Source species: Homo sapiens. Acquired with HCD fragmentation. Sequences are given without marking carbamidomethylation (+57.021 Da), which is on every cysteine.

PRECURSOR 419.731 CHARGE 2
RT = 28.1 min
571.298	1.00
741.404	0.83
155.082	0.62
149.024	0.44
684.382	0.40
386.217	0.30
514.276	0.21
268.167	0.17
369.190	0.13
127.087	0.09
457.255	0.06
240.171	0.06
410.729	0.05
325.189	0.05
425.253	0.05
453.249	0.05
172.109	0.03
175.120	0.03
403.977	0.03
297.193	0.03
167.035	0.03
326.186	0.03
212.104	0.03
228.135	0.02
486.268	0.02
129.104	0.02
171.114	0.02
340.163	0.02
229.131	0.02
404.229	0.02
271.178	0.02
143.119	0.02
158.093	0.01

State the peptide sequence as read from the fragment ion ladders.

In neutral form, the 2+ precursor at m/z 419.731 has a mass of 837.447 Da.

y series | from C-terminus | start H2O + H+ (19.018):
y1 175.120: +156.102 = R
y(n) 386.217: +211.097 = a gap that may be N + P (this step gives no order)
y(n) 457.255: +71.038 = A
y(n) 514.276: +57.021 = G
y(n) 571.298: +57.022 = G
y(n) 684.382: +113.084 = L/I
y(n) 741.404: +57.022 = G
Step from the final y ion to the whole peptide (MH+): 97.05 = P

Stepping through the b ions from the N-terminus, beginning from a proton (1.007):
b2 155.082: +154.075 = a gap that may be G + P (this step gives no order)
b3 268.167: +113.085 = L/I
b4 325.189: +57.022 = G
b(n) 453.249: +128.060 = a gap that may be Q, or A + G (this step gives no order)

These singly charged ions give only part of the sequence: PGLGGA[211.097]R. L stands for leucine or isoleucine, which have the same mass.

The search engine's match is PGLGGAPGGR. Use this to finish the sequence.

Gap 211.097 -> PGG (211.096)
Its calculated mass is 837.446 Da, and the precursor gives 837.447.

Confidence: very strong
Peak annotations: y7 at 571.298, y9 at 741.404, b2 at 155.082, y8 at 684.382, y4 at 386.217, y6 at 514.276, b3 at 268.167, y4-NH3 at 369.190, a2 at 127.087, y5 at 457.255, a3 at 240.171, precursor-H2O(2+) at 410.729, b4 at 325.189, a6 at 425.253, b6 at 453.249, y1 at 175.120, a4 at 297.193, internal-PGG at 212.104, internal-GLG at 228.135, internal-GL at 171.114, y5(2+) at 229.131, internal-GL-CO at 143.119, y1-NH3 at 158.093